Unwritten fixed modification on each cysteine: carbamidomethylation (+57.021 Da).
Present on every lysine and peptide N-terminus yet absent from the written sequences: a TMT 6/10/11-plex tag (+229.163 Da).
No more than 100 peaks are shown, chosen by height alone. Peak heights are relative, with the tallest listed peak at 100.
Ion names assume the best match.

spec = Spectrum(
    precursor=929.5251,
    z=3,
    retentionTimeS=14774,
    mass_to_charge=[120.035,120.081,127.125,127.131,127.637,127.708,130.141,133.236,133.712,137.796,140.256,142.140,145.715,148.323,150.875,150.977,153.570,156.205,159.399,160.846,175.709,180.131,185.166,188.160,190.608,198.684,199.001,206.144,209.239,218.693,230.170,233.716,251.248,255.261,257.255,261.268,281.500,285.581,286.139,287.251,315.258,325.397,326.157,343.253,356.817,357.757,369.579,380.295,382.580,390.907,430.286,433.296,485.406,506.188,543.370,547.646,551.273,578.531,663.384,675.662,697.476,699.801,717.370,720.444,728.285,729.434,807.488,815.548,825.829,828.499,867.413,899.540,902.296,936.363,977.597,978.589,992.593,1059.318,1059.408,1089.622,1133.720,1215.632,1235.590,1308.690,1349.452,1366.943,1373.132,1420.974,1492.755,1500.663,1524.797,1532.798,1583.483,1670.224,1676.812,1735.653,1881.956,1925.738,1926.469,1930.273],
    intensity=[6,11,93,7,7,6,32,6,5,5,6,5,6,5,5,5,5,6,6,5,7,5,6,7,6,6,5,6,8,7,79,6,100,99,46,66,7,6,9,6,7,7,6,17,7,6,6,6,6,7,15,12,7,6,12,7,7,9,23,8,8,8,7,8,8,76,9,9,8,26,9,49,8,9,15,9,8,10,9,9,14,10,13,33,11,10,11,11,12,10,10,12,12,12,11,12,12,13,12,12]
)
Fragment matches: 120.081 = immonium F, 127.125 = tag reporter, 127.131 = tag reporter, 130.141 = tag reporter, 180.131 = y1-17^2, 230.170 = cleaved tag, 286.139 = internal-ADV, 315.258 = a1, 343.253 = b1, 430.286 = b2, 433.296 = y2, 543.370 = b3, 663.384 = y4, 729.434 = b5, 828.499 = b6, 899.540 = b7, 1133.720 = y6, 1308.690 = b10
Likeliest peptide: LSLADVAFFDMVDKITEGK (0.99)
Modifications: only the fixed ones
Molecular formula: C119[13C]12H211N24[15N]3O36S
Calculated mass: 2785.5544 Da
Precursor error: -0.3 ppm
Explained intensity: 36%
Cleavages seen: 10 of 18
Taxon: Mytilus galloprovincialis
Order taken from the database: A4-D5, F8-D10, M11-D13, K14-I15, T16-E17, G18-K19

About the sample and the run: The sample material stems from Mytilus galloprovincialis. Proteins were proteolysed with trypsin. Source instrument: LTQ Orbitrap Elite.